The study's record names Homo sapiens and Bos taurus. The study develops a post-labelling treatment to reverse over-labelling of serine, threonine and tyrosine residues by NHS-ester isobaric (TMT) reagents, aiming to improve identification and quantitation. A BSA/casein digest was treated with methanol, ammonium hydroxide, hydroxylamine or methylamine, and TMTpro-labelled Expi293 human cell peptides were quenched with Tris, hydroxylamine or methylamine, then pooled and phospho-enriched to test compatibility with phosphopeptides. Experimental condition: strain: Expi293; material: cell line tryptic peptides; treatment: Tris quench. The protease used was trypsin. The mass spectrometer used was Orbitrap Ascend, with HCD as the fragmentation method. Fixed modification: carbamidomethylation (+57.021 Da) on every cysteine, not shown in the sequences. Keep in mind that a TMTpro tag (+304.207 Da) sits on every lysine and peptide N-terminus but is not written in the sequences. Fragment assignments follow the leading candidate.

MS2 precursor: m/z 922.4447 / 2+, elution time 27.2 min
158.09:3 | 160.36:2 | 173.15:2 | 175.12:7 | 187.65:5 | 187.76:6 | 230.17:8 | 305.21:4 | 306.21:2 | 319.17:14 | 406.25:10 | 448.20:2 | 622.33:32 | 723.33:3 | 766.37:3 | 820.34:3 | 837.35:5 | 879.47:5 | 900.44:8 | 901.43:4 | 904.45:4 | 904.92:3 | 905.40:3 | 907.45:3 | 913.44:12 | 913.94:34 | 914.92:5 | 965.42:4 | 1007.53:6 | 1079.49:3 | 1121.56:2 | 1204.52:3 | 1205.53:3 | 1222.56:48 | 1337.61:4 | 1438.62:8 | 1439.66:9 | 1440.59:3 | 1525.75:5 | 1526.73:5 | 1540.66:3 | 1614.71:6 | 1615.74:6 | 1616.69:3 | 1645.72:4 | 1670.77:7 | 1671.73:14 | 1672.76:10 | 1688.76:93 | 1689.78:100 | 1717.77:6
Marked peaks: [(175.12, "y(1)"), (319.17, "y(3)"), (723.33, "y(7)"), (965.42, "y(9)"), (1222.56, "y(12)"), (1337.61, "y(13)"), (1438.62, "y(14)"), (406.25, "b(1)"), (622.33, "b(3)"), (879.47, "b(6)"), (1007.53, "b(7)"), (1121.56, "b(8)"), (1525.75, "b(12)"), (158.09, "y(1)-NH3"), (820.34, "y(8)-NH3"), (1205.53, "y(12)-NH3"), (913.44, "parent-H2O++"), (913.94, "parent-NH3++"), (305.21, "whole tag")]
Rank 1: TTDGSLQNTSSEGSR [0.99]
Modifications: only the fixed ones; Elemental formula: C66[13C]7H123N21[15N]2O32; Precursor error: -7.1 ppm; Bond coverage: 8 of 14; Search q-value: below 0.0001; Protein match: Isoform 1 of Fragile X messenger ribonucleoprotein 1 (FMR1, Q06787-2); Order taken from the database: G4-L6, T9-E12, G13-S14